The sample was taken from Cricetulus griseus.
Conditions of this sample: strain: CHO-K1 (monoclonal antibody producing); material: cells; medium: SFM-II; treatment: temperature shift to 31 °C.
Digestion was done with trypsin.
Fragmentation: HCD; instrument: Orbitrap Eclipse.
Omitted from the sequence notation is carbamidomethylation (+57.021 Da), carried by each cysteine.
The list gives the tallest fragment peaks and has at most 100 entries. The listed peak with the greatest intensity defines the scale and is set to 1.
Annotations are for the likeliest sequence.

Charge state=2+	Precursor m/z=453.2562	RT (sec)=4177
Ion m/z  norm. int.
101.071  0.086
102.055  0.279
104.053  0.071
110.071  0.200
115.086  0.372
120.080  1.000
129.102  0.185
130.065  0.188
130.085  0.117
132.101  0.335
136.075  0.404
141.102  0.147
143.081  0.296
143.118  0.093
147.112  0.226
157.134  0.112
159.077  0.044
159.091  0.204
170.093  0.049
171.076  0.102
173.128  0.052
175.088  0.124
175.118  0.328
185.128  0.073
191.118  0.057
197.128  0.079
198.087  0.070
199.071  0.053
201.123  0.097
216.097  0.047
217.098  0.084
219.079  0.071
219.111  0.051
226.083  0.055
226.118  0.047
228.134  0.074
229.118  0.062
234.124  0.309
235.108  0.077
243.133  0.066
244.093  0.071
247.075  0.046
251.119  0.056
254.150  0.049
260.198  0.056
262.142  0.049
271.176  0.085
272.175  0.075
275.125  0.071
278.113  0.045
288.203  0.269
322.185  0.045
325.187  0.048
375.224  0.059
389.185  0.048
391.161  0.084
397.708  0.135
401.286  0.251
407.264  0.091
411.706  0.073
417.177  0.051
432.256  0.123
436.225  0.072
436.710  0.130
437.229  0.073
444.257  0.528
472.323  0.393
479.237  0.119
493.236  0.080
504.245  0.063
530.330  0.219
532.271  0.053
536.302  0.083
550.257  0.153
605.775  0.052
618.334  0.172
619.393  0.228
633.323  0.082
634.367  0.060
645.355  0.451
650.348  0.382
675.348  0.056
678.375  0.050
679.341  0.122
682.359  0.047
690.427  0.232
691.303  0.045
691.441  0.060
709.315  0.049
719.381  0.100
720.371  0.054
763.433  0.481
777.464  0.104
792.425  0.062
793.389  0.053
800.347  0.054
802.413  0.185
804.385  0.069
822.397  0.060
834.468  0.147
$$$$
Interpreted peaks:
y1 +K 147.112
y2 +L 260.198
y3 +F 407.264
y4 +E 536.302
y5 +N 650.348
y6 +L 763.433
y7 +A 834.468
b2 +AA 143.081
y1-H2O 129.102
y1-NH3 130.085
y5-NH3 633.323
a2 115.086
NEF internal 391.161
LNEF internal 504.245
imm(E) 102.055
imm(F) 120.080
Hits:
- AALNEFLK (99%)
Modified residues: none
Mass error: -4.4 ppm
Share of listed intensity explained: 29%
Bonds covered: 7 of 7
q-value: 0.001